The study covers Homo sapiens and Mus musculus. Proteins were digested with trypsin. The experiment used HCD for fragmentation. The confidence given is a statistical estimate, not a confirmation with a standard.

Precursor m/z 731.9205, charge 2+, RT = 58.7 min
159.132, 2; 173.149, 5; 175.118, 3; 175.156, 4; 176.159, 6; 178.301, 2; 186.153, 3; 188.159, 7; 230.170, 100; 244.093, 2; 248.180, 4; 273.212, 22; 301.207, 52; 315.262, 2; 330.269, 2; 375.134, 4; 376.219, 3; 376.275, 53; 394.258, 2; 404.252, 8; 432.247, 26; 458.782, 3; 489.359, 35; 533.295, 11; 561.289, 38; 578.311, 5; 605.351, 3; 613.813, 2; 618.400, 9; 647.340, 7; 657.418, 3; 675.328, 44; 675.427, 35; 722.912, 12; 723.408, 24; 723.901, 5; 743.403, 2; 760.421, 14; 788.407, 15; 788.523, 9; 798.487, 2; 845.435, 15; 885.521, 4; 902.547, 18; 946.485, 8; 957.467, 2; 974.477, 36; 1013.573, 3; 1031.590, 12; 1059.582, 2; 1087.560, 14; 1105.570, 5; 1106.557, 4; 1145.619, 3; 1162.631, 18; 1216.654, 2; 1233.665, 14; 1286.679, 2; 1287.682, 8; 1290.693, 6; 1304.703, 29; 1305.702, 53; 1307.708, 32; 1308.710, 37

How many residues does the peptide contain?
9 residues long.

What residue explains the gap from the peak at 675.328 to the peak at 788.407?
Observed 113.079, residue mass 113.084, matched to leucine or isoleucine (L/I).

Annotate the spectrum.
- 376.275: y(1) +K(tmt)
- 489.359: y(2) +L
- 618.400: y(3) +E
- 675.427: y(4) +G
- 902.547: y(6) +NI
- 1031.590: y(7) +E
- 1162.631: y(8) +M
- 301.207: b(1) +(tmt)-A
- 432.247: b(2) +M
- 561.289: b(3) +E
- 675.328: b(4) +N
- 788.407: b(5) +I
- 845.435: b(6) +G
- 974.477: b(7) +E
- 1087.560: b(8) +L
- 657.418: y(4)-H2O
- 885.521: y(6)-NH3
- 1013.573: y(7)-H2O
- 273.212: a(1)
- 404.252: a(2)
- 533.295: a(3)
- 647.340: a(4)
- 760.421: a(5)
- 946.485: a(7)
- 722.912: precursor-H2O++
- 723.408: precursor-NH3++
- 244.093: EN internal
- 375.134: MEN internal
- 230.170: whole tag

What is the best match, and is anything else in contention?
(tmt)-AMENIGELK(tmt) (almost certain, 99%)

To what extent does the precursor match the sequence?
Compared with the calculated m/z (731.9206), the error amounts to -0.2 ppm.

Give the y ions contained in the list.
y1, y2, y3, y4, y6, y7 and y8.